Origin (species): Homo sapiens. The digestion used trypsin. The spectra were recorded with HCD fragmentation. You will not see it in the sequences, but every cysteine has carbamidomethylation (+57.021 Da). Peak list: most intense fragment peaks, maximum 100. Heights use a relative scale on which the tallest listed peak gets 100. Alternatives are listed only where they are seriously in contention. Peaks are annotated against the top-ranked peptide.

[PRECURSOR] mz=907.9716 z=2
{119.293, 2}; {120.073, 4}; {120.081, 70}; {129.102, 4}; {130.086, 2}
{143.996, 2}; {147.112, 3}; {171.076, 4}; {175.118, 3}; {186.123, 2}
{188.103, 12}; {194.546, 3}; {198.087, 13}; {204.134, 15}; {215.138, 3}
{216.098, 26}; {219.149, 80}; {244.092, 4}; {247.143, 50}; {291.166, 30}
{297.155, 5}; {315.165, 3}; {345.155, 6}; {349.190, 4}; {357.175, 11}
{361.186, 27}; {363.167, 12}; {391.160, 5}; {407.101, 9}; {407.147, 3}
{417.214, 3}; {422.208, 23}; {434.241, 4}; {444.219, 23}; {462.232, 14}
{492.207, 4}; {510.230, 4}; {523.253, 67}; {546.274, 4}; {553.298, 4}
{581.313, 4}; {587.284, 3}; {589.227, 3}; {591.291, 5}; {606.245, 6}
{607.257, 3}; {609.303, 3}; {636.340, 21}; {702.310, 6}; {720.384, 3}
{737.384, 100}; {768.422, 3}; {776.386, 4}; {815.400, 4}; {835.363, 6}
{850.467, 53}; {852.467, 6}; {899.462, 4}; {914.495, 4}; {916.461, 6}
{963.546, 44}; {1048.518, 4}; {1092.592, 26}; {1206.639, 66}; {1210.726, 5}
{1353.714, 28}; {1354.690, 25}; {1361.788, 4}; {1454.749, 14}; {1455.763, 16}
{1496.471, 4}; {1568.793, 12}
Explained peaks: 737.384 = y7; 219.149 = a2; 120.081 = Imm-F; 523.253 = y5; 1206.639 = y11; 850.467 = y8; 247.143 = b2; 963.546 = y9; 291.166 = y3; 1353.714 = y12; 361.186 = b3; 1092.592 = y10; 216.098 = internal NT; 422.208 = y4; 444.219 = b4-H2O; 636.340 = y6; 1455.763 = y13 iso1; 204.134 = y2; 1454.749 = y13; 462.232 = b4; 198.087 = internal NT-H2O; 1568.793 = y14; 363.167 = internal NTF; 188.103 = internal NT-CO; 357.175 = internal NEL; 835.363 = b7-NH3; 345.155 = internal NTF-H2O; 591.291 = b5-H2O; 297.155 = internal VNT-H2O; 391.160 = internal FNE; 899.462 = prec-NH3^2; 434.241 = a4; 776.386 = y14-NH3^2; 244.092 = internal NE; 492.207 = internal TFNE; 129.102 = y1-H2O; 609.303 = b5; 147.112 = y1; 315.165 = internal VNT; 215.138 = internal IT; 186.123 = y2-H2O; 130.086 = y1-NH3
Proposed peptide: FVNTFNELITITMSGK
Confidence in the match: 99%
Theoretical neutral mass: 1813.9284 Da; Mass error: +0.1 ppm; Organism: Homo sapiens; Measured neutral mass: 1813.929 Da